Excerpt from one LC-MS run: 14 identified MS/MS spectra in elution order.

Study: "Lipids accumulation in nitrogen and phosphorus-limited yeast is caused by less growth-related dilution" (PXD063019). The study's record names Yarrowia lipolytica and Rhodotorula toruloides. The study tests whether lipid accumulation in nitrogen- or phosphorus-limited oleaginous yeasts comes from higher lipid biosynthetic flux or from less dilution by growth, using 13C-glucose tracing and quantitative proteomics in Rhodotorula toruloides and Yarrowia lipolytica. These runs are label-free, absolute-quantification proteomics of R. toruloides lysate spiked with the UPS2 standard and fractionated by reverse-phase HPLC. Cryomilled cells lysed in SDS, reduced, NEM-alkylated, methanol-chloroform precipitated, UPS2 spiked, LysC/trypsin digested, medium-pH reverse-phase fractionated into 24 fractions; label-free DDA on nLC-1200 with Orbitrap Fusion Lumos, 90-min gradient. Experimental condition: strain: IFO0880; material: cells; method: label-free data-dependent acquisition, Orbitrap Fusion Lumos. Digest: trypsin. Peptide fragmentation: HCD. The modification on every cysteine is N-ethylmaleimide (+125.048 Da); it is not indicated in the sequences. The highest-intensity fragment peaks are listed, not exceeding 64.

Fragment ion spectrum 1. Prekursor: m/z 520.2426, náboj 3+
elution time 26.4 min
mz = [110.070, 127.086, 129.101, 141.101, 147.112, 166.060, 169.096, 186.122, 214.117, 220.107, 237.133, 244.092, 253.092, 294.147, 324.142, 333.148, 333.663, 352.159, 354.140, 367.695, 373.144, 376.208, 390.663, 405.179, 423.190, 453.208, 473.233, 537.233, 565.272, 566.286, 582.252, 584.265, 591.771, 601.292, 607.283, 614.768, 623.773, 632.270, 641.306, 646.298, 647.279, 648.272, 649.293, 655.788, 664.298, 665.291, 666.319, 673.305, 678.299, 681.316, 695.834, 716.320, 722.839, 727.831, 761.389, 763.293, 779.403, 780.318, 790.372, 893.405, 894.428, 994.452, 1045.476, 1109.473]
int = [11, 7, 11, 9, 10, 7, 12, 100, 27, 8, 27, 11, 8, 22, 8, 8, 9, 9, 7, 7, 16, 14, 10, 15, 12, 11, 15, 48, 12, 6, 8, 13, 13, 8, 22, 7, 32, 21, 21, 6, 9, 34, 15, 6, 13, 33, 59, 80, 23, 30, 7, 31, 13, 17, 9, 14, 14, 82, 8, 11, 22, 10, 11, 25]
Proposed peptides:
  NVVHDTLDQNEM[Oxidation]K (99%)
Molecular formula: C63H103N19O25S; Monoisotopic mass: 1557.7093 Da
Labelled peaks: 110.070 (imm(H)), 129.101 (y1-H2O), 147.112 (y1), 186.122 (a2), 214.117 (b2), 237.133 (VH internal), 244.092 (DQ internal), 253.092 (HD internal), 294.147 (y2), 324.142 (y5-H2O^2), 333.148 (y5^2), 333.663 (b6^2), 352.159 (VHD internal), 354.140 (HDT internal), 390.663 (y6^2), 405.179 (y3-H2O), 423.190 (y3), 453.208 (VHDT internal), 473.233 (y4-CH4SO), 537.233 (y4), 565.272 (b5), 591.771 (y10-CH4SO^2), 601.292 (y5-CH4SO), 614.768 (y10-H2O^2), 623.773 (y10^2), 641.306 (y11-CH4SO^2), 647.279 (y5-H2O), 649.293 (b6-NH3), 664.298 (y11-H2O^2), 665.291 (y5), 666.319 (b6), 673.305 (y11^2), 716.320 (y6-CH4SO), 722.839 (y12^2), 761.389 (b7-H2O), 763.293 (y6-NH3), 779.403 (b7), 780.318 (y6), 893.405 (y7), 894.428 (b8), 994.452 (y8), 1045.476 (y9-CH4SO), 1109.473 (y9)

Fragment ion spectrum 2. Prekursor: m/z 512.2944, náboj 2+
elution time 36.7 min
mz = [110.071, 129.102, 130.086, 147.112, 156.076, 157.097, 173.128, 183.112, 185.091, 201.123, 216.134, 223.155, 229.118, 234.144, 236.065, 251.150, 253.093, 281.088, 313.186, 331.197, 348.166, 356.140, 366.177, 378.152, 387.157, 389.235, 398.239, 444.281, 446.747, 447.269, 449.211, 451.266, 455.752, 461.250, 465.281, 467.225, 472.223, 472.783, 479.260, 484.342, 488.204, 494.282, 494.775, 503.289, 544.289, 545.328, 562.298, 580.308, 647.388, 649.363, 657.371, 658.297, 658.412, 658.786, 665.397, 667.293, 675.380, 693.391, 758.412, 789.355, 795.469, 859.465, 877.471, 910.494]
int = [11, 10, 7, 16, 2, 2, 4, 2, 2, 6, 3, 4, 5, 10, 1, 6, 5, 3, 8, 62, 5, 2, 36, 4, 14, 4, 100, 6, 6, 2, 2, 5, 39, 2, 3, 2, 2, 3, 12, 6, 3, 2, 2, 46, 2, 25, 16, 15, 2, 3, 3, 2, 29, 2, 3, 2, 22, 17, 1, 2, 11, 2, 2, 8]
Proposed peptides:
  IDHITIPSK (99%)
Molecular formula: C46H78N12O14; Monoisotopic mass: 1022.5760 Da
Labelled peaks: 110.071 (imm(H)), 129.102 (y1-H2O), 130.086 (y1-NH3), 147.112 (y1), 157.097 (PS-CO internal), 185.091 (PS internal), 201.123 (a2), 216.134 (y2-H2O), 223.155 (HI-CO internal), 229.118 (b2), 234.144 (y2), 251.150 (HI internal), 253.093 (DH internal), 313.186 (y3-H2O), 331.197 (y3), 348.166 (b3-H2O), 366.177 (b3), 389.235 (y7-H2O^2), 398.239 (y7^2), 444.281 (y4), 446.747 (y8-H2O^2), 451.266 (a4), 455.752 (y8^2), 461.250 (b4-H2O), 465.281 (HITI internal), 467.225 (DHIT internal), 479.260 (b4), 503.289 (prec-H2O^2), 545.328 (y5), 562.298 (b5-H2O), 580.308 (b5), 658.412 (y6), 665.397 (a6), 675.380 (b6-H2O), 693.391 (b6), 795.469 (y7), 859.465 (b8-H2O), 877.471 (b8), 910.494 (y8)

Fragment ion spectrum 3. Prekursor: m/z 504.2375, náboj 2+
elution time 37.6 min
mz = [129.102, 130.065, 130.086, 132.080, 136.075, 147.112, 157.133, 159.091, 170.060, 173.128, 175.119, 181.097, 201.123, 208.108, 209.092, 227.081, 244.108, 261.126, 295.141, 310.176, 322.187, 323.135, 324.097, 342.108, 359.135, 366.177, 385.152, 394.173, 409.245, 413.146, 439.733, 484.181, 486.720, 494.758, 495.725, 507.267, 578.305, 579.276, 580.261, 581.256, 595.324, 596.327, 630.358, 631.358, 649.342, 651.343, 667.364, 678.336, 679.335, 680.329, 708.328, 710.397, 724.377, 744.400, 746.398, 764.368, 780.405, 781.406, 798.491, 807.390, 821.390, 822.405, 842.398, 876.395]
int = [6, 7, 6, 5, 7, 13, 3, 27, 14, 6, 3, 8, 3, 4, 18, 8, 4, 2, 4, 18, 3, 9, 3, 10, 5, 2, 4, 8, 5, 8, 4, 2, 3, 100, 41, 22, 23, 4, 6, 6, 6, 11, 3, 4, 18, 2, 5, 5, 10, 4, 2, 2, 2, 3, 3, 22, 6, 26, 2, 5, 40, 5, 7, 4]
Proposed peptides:
  WGDAAGQFR (99%)
Molecular formula: C45H62N14O13; Monoisotopic mass: 1006.4621 Da
Labelled peaks: 159.091 (imm(W)), 175.119 (y1), 244.108 (b2), 322.187 (y2), 359.135 (b3), 495.725 (prec-NH3^2), 507.267 (y4), 578.305 (y5), 649.342 (y6), 764.368 (y7), 821.390 (y8)

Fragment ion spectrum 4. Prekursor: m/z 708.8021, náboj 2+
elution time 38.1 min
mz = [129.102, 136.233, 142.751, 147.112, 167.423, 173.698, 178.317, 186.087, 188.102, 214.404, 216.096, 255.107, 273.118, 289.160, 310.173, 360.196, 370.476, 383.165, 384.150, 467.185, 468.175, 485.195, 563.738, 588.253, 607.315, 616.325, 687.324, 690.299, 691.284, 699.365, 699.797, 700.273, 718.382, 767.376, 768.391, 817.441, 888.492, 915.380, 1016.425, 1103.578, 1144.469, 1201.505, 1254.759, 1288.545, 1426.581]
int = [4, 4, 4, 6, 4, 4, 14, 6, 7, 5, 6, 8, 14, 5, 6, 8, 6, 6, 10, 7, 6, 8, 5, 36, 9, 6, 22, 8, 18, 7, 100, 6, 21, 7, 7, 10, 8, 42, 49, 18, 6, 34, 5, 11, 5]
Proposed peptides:
  QSGQTCVCANR (99%)
Molecular formula: C55H89N19O21S2; Monoisotopic mass: 1415.5922 Da
Labelled peaks: 186.087 (GQ internal), 188.102 (a2), 216.096 (b2), 255.107 (b3-H2O), 273.118 (b3), 289.160 (y2), 360.196 (y3), 383.165 (b4-H2O), 384.150 (b4-NH3), 485.195 (b5-NH3), 563.738 (y8-H2O^2), 588.253 (y4), 687.324 (y5), 699.797 (prec-H2O^2), 915.380 (y6), 1016.425 (y7), 1144.469 (y8), 1201.505 (y9), 1288.545 (y10)

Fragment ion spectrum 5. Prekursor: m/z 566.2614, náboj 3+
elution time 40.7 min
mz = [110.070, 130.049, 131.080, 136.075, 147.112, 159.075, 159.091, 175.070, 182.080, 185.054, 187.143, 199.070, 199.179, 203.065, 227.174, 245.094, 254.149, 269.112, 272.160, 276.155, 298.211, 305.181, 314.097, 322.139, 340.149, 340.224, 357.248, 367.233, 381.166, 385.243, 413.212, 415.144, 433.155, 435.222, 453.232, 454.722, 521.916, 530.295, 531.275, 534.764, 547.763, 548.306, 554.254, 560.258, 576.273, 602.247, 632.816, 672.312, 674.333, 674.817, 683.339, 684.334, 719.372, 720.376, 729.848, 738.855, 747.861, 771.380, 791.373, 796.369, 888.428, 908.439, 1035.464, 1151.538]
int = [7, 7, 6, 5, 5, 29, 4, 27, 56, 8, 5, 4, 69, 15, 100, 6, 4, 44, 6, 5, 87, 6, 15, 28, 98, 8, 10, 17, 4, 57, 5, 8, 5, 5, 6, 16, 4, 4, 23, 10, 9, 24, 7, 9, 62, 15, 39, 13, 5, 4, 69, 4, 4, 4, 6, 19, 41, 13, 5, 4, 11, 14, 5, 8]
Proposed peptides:
  DSETIGWHVMQHEK (99%)
Molecular formula: C73H109N21O24S; Monoisotopic mass: 1695.7675 Da
Labelled peaks: 110.070 (imm(H)), 147.112 (y1), 159.091 (imm(W)), 175.070 (a2), 185.054 (b2-H2O), 203.065 (b2), 254.149 (TIG-H2O internal), 272.160 (TIG internal), 276.155 (y2), 314.097 (b3-H2O), 381.166 (GWH internal), 413.212 (y3), 415.144 (b4-H2O), 433.155 (b4), 454.722 (y7^2), 547.763 (y8^2), 554.254 (WHVM internal), 560.258 (prec-H2O^3), 576.273 (y9^2), 632.816 (y10^2), 672.312 (y5), 674.333 (y11-H2O^2), 683.339 (y11^2), 738.855 (y12-H2O^2), 747.861 (y12^2), 771.380 (y6), 791.373 (y13^2), 908.439 (y7), 1151.538 (y9)

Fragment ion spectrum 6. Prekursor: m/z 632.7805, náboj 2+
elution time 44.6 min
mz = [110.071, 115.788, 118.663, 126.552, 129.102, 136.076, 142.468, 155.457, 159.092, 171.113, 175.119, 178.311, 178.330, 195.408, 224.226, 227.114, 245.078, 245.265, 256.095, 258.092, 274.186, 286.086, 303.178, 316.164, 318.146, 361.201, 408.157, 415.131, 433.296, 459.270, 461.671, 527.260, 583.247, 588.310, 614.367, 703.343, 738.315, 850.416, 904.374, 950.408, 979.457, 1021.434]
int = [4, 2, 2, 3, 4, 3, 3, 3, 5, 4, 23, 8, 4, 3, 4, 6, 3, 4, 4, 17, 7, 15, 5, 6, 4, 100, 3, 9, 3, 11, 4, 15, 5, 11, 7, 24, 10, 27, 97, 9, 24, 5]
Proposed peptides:
  SRAPDMMDWR (90%)
Molecular formula: C52H81N17O16S2; Monoisotopic mass: 1263.5489 Da
Labelled peaks: 159.092 (imm(W)), 175.119 (y1), 227.114 (b2-NH3), 361.201 (y2), 527.260 (b5), 738.315 (y5), 904.374 (b8), 950.408 (y7), 1021.434 (y8)

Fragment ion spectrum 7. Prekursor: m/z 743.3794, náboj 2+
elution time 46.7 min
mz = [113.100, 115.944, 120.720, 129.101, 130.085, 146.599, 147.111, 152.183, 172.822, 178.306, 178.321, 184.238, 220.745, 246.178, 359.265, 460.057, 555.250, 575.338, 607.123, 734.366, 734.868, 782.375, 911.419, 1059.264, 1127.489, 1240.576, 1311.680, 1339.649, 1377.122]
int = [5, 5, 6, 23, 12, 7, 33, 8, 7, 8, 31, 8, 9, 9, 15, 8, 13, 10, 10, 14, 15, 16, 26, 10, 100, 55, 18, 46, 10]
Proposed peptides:
  [Gln->pyro-Glu]-QRNGETIETDLVK (90%)
Molecular formula: C62H104N18O24; Monoisotopic mass: 1484.7471 Da
Labelled peaks: 129.101 (y1-H2O), 130.085 (y1-NH3), 147.111 (y1), 246.178 (y2), 359.265 (y3), 555.250 (b10-H2O^2), 575.338 (y5), 734.366 (prec-H2O^2), 734.868 (prec-NH3^2), 782.375 (b7), 911.419 (b8), 1127.489 (b10), 1240.576 (b11), 1339.649 (b12)

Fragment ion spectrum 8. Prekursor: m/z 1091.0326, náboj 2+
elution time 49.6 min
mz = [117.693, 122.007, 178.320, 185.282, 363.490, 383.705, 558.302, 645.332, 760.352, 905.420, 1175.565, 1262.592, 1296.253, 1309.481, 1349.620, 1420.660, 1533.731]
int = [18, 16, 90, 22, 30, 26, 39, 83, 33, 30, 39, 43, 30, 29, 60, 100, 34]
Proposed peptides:
  SSSTALTLASSSQSIDSPQASR (90%)
Molecular formula: C87H149N27O38; Monoisotopic mass: 2180.0557 Da; Protein's organism: Rhodotorula toruloides
Labelled peaks: 558.302 (y5), 645.332 (y6), 760.352 (y7), 1175.565 (y11), 1262.592 (y12), 1349.620 (y13), 1420.660 (y14), 1533.731 (y15)

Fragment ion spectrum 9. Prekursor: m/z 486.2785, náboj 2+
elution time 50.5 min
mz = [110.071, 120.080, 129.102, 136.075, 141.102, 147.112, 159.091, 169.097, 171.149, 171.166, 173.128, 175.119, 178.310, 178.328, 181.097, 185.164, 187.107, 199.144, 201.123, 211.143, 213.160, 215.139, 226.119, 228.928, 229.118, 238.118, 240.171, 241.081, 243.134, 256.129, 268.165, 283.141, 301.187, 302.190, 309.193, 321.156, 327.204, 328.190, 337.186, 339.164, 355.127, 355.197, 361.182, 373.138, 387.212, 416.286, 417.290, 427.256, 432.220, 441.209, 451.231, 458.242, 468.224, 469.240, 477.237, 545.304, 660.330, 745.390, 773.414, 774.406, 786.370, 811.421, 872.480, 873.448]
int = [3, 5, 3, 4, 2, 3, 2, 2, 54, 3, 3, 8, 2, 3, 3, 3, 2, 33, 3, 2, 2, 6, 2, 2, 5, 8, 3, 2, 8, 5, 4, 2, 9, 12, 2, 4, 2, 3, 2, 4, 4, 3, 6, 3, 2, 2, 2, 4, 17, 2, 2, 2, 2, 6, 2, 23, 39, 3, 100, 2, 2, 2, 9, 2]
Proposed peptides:
  VVIDLAADR (99%)
Molecular formula: C42H74N12O14; Monoisotopic mass: 970.5447 Da
Labelled peaks: 171.149 (a2), 175.119 (y1), 185.164 (VI-CO internal), 199.144 (b2), 201.123 (ID-CO internal), 213.160 (VI internal), 229.118 (ID internal), 361.182 (y3), 387.212 (y7^2), 427.256 (b4), 432.220 (y4), 545.304 (y5), 660.330 (y6), 773.414 (y7), 872.480 (y8)

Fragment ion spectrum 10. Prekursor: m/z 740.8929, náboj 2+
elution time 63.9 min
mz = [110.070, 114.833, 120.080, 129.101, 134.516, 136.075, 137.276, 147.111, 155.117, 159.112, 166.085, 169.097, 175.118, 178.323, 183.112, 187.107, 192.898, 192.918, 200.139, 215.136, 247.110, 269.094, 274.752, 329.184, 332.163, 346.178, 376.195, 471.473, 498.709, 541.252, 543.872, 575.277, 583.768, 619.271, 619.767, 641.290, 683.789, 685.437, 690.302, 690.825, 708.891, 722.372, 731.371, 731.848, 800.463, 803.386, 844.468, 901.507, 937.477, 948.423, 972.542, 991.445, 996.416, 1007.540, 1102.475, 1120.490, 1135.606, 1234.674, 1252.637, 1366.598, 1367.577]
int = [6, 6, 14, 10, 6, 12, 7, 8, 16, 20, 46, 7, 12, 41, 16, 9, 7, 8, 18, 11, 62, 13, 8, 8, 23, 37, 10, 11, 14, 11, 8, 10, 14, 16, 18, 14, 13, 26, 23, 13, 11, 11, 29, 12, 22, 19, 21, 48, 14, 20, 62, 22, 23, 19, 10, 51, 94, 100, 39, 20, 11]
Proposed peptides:
  VM[Oxidation]VYATDGLQLVR (99%)
Molecular formula: C65H109N17O20S; Monoisotopic mass: 1479.7756 Da
Labelled peaks: 136.075 (imm(Y)), 175.118 (y1), 183.112 (b2-CH4SO), 247.110 (b2), 346.178 (b3), 685.437 (y6), 708.891 (prec-CH4SO^2), 800.463 (y7), 901.507 (y8), 972.542 (y9), 1135.606 (y10), 1234.674 (y11)

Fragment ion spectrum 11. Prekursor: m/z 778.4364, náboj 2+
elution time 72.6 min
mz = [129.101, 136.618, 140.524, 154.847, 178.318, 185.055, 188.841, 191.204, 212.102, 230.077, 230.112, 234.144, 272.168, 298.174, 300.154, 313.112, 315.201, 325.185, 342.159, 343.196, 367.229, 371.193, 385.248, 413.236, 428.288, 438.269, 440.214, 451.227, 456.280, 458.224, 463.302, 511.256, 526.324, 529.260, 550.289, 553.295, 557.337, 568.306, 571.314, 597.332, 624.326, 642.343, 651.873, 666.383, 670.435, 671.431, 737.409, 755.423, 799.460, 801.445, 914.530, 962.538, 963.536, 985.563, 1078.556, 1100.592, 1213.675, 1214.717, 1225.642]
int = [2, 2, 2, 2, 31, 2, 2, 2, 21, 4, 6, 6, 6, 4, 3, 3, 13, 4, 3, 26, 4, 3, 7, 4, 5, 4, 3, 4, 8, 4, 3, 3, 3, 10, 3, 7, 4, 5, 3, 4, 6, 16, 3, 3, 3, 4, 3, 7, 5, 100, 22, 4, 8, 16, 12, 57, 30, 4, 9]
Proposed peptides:
  ASALIDALPGNSLVSK (90%)
Molecular formula: C68H118N18O23; Monoisotopic mass: 1554.8617 Da
Labelled peaks: 129.101 (y1-H2O), 212.102 (b3-H2O), 230.112 (b3), 234.144 (y2), 300.154 (IDA internal), 315.201 (y3-H2O), 325.185 (b4-H2O), 343.196 (b4), 413.236 (ALID internal), 428.288 (y4-H2O), 438.269 (b5-H2O), 456.280 (b5), 553.295 (b6-H2O), 568.306 (PGNSLV internal), 642.343 (b7), 737.409 (b8-H2O), 755.423 (b8), 801.445 (y8), 914.530 (y9), 985.563 (y10), 1100.592 (y11), 1213.675 (y12)

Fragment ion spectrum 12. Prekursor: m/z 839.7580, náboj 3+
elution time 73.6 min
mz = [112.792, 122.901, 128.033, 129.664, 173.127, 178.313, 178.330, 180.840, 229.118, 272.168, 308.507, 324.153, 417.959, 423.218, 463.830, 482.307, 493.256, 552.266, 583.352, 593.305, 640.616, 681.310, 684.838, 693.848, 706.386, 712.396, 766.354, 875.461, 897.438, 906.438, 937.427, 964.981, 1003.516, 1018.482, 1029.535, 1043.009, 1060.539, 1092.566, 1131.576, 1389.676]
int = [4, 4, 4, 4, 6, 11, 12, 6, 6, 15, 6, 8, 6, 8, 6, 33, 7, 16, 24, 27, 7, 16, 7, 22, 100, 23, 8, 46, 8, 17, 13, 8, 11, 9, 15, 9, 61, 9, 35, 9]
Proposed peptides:
  NDHLLLPPEVEEAGQYETPLPR (99%)
Molecular formula: C112H173N29O37; Monoisotopic mass: 2516.2547 Da
Labelled peaks: 229.118 (EV internal), 272.168 (y2), 324.153 (PPE internal), 482.307 (y4), 493.256 (y8-H2O^2), 552.266 (PPEVE internal), 583.352 (y5), 593.305 (b5), 681.310 (PPEVEE internal), 684.838 (b12-H2O^2), 693.848 (b12^2), 706.386 (b6), 712.396 (y6), 875.461 (y7), 897.438 (y16-H2O^2), 906.438 (y16^2), 1003.516 (y8), 1018.482 (b18^2), 1029.535 (b9), 1060.539 (y9), 1131.576 (y10)

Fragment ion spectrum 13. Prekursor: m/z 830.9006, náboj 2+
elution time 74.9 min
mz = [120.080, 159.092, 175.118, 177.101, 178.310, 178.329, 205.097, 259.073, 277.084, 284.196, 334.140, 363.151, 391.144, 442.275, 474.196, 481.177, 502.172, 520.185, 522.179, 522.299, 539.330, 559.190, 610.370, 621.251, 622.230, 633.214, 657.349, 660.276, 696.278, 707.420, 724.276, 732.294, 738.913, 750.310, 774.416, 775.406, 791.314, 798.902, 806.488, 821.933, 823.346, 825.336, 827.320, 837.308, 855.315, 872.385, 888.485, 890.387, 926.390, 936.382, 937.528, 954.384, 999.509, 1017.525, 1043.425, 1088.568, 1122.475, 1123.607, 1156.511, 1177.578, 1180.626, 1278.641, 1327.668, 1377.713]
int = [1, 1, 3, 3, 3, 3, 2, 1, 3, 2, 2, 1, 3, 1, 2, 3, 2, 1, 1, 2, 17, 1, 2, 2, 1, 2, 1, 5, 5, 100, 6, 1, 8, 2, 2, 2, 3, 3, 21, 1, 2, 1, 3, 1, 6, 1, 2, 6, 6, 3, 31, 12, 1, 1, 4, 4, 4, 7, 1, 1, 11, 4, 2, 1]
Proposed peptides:
  GFEM[Oxidation]GWMVPAPPAVR (99%)
Molecular formula: C76H113N19O19S2; Monoisotopic mass: 1659.7902 Da
Labelled peaks: 120.080 (imm(F)), 159.092 (imm(W)), 175.118 (y1), 177.101 (a2), 205.097 (b2), 259.073 (EM[Oxidation]-H2O internal), 277.084 (EM[Oxidation] internal), 334.140 (b3), 391.144 (M[Oxidation]GW internal), 442.275 (y4), 474.196 (b5-CH4SO), 481.177 (b4), 520.185 (b5-H2O), 522.299 (y5-NH3), 539.330 (y5), 610.370 (y6), 660.276 (b6-CH4SO), 696.278 (a6), 707.420 (y7), 724.276 (b6), 791.314 (b7-CH4SO), 798.902 (prec-CH4SO^2), 806.488 (y8), 827.320 (a7), 837.308 (b7-H2O), 855.315 (b7), 890.387 (b8-CH4SO), 926.390 (a8), 936.382 (b8-H2O), 937.528 (y9), 954.384 (b8), 1122.475 (b10), 1123.607 (y10), 1180.626 (y11), 1327.668 (y12)

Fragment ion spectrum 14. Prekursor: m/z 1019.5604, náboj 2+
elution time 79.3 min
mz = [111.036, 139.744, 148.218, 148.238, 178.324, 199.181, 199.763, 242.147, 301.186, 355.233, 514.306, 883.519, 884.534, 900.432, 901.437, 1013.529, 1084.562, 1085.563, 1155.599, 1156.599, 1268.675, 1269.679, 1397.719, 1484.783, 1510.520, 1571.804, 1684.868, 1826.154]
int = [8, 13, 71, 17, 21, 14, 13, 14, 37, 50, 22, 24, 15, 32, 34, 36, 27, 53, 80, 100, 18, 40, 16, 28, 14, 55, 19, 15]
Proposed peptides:
  LLQLSSQIAALEQENVGPK (90%)
Molecular formula: C89H152N24O30; Monoisotopic mass: 2037.1106 Da
Labelled peaks: 199.181 (a2), 301.186 (y3), 355.233 (b3), 514.306 (y5), 883.519 (b8), 900.432 (y8), 901.437 (y8 iso1), 1013.529 (y9), 1084.562 (y10), 1155.599 (y11), 1156.599 (y11 iso1), 1268.675 (y12)